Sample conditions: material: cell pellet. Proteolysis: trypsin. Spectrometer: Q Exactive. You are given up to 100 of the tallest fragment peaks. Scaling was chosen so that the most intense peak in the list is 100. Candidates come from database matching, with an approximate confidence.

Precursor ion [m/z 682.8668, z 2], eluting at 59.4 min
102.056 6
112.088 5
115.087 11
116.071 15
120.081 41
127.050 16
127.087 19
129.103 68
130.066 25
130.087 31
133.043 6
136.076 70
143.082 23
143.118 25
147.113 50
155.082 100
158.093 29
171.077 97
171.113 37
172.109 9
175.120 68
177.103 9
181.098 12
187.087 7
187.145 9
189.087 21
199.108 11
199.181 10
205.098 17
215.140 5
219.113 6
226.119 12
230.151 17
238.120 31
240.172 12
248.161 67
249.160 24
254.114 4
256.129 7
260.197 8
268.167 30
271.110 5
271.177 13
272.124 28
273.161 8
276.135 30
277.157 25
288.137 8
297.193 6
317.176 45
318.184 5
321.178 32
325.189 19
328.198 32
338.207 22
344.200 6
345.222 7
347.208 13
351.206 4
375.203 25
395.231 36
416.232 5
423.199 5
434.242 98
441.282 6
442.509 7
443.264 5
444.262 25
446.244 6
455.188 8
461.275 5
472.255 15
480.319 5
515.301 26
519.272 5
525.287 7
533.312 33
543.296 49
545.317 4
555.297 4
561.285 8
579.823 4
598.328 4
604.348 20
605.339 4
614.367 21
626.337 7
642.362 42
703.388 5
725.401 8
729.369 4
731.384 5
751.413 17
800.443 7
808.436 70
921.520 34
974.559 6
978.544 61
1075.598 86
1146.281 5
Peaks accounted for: y1 +K (147.113) | y2 +T (248.161) | y3 +W (434.242) | y4 +V (533.312) | y5 +A (604.348) | y6 +F (751.413) | y7 +G (808.436) | y8 +L (921.520) | y9 +G (978.544) | y10 +P (1075.598) | b2 +TS (189.087) | y1-H2O (129.103) | y1-NH3 (130.087) | y2-H2O (230.151) | y3-H2O (416.232) | y4-H2O (515.301) | y11-H2O 2+ (579.823) | b2-H2O (171.077) | b3-H2O (272.124) | internal-TPG-H2O (238.120) | internal-TPG (256.129) | internal-PGL (268.167) | internal-GFA (276.135) | internal-LGF (318.184) | internal-PGLG (325.189) | internal-GLGF (375.203) | internal-PGLGF (472.255) | internal-PGLGFA (543.296) | F immonium (120.081)
Proposed peptide: TSTPGLGFAVWTK
Conf.: very high
Chemical formula: C64H97N15O18
Calculated mass: 1363.7136 Da
Matched intensity: 50%
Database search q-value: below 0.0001
Protein: ABC transporter, substrate-binding protein, thiB family (FUT82_04110, A0A0B7GV61)
Residues: 175-187
Observed mass: 1363.719 Da